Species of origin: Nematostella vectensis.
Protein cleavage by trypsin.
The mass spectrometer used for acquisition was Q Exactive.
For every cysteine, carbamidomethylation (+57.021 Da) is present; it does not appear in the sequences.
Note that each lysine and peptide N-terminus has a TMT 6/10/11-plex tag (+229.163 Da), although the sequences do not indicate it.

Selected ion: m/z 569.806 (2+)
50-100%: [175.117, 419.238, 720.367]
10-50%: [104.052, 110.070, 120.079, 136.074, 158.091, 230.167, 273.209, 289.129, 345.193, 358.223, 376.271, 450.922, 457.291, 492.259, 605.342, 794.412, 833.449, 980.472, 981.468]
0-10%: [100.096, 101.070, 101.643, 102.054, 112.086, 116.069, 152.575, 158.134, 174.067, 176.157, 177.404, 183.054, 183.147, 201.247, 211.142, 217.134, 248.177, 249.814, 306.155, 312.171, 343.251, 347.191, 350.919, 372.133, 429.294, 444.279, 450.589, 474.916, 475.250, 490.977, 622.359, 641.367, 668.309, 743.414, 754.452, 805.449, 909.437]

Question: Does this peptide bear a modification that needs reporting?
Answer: No reportable modification.

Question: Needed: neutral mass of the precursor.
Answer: The expression (m/z − 1.00728) × 2 evaluates to 1137.597 Da.

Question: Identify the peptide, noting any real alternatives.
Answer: DFLDLMR (prob. 98%)

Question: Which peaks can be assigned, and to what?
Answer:
175.117  y1
306.155  y2
419.238  y3
794.412  y6
345.193  b1
492.259  b2
605.342  b3
720.367  b4
833.449  b5
158.091  y1-NH3
289.129  y2-NH3
104.052  Imm-M
112.086  Imm-R-NH3
120.079  Imm-F
230.167  tag ion

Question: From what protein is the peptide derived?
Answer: NAD-dependent epimerase/dehydratase domain-containing protein (NEMVEDRAFT_v1g200983, A7RRD1), residues 115 to 121.